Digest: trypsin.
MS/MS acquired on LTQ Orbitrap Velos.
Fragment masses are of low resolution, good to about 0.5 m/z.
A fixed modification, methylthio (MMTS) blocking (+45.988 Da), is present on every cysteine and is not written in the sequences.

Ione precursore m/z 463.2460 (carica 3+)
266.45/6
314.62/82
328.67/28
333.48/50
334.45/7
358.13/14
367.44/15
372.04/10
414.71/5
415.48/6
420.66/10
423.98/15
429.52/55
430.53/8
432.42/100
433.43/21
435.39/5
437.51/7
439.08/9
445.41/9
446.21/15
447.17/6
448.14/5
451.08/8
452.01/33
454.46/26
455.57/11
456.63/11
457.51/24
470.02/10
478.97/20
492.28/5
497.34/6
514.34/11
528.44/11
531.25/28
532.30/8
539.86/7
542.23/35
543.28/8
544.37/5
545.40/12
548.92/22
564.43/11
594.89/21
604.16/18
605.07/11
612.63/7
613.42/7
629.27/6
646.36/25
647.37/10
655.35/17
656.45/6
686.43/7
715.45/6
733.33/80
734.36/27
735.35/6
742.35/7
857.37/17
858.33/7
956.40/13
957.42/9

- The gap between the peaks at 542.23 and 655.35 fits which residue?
  The difference is 113.12, which corresponds to leucine or isoleucine (L/I), residue mass 113.08.

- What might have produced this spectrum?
  YQHILSDVVGEK (confidence 99%)

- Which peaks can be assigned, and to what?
  432.42	y4+
531.25	y5+
646.36	y6+
733.33	y7+
367.44	y7++
423.98	y8++
548.92	y10++
542.23	b4+
655.35	b5+
742.35	b6+
857.37	b7+
429.52	b7++
956.40	b8+
478.97	b8++
528.44	b9++
629.27	y6-NH3+
314.62	y6-H2O++
414.71	y8-H2O++
539.86	y10-H2O++
457.51	precursor-H2O+++
433.43	y4+ isotope
532.30	y5+ isotope
543.28	b4+ isotope
647.37	y6+ isotope
656.45	b5+ isotope
734.36	y7+ isotope
858.33	b7+ isotope
957.42	b8+ isotope